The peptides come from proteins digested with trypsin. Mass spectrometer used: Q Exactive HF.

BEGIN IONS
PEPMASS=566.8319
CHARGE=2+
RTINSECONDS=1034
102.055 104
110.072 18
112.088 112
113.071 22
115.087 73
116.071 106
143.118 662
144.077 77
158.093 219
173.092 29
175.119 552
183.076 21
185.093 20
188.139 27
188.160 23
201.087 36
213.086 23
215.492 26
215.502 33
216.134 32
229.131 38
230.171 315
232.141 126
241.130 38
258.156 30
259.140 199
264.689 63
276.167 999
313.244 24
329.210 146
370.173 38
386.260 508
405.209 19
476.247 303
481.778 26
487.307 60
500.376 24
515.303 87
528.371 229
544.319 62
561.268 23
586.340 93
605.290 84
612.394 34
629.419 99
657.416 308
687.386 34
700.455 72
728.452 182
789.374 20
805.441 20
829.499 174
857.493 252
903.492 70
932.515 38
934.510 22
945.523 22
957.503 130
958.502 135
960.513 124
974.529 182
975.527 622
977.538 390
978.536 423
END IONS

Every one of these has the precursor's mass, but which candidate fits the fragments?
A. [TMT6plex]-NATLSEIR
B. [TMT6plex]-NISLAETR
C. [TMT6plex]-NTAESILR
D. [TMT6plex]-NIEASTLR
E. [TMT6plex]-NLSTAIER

B

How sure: 98%
Peaks accounted for:
y2 276.167
y1 175.119
cleaved tag 230.171
b4 657.416
y4 476.247
b6 857.493
y1-NH3 158.093
y2-NH3 259.140
b5 728.452
a6 829.499
imm R-NH3 112.088
imm E 102.055
a4 629.419
a5 700.455
y2-H2O 258.156
y3 405.209